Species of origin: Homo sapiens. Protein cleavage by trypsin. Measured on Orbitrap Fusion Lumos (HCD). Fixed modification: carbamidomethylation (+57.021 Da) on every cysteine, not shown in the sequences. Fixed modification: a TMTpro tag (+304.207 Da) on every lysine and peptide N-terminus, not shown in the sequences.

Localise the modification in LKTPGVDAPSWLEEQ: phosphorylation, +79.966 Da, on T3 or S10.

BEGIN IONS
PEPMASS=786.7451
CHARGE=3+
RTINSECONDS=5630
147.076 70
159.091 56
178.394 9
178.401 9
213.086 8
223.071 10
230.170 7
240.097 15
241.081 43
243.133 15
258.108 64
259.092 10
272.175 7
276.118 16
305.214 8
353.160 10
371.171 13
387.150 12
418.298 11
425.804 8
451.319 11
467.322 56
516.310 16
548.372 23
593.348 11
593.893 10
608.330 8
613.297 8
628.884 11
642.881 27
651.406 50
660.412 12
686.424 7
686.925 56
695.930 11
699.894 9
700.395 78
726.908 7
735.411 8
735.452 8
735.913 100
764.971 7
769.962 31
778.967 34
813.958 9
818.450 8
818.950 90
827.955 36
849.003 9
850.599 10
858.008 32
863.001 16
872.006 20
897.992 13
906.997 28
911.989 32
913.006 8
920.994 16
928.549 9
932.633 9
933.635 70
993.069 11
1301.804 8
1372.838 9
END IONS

With the modification at T3, the peptide reads LKT(ph)PGVDAPSWLEEQ. When tested against b6(2+) at 642.881, b7(2+) at 700.395 and b8(2+) at 735.913, the placement at T3 holds and the placement at S10 does not.

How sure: 0.99
Marked peaks: 147.08 y1, 276.12 y2, 418.30 b1, 850.60 b2, 425.80 b2(2+), 516.31 b3(2+), 593.35 b5(2+), 642.88 b6(2+), 700.40 b7(2+), 735.91 b8(2+), 827.96 b10(2+), 920.99 b11(2+), 258.11 y2-H2O, 259.09 y2-NH3, 387.15 y3-H2O, 933.64 b3-H3PO4, 467.32 b3-H3PO4(2+), 593.89 b6-H3PO4(2+), 1301.80 b7-H3PO4, 651.41 b7-H3PO4(2+), 1372.84 b8-H3PO4, 686.93 b8-H3PO4(2+), 726.91 b8-H2O(2+), 735.45 b9-H3PO4(2+), 778.97 b10-H3PO4(2+), 818.95 b10-H2O(2+), 872.01 b11-H3PO4(2+), 911.99 b11-H2O(2+), 928.55 b12-H3PO4(2+), 993.07 b13-H3PO4(2+), 243.13 int LE, 353.16 int PSW-H2O, 371.17 int PSW, 613.30 int PSWLE, 159.09 immonium W, 305.21 whole tag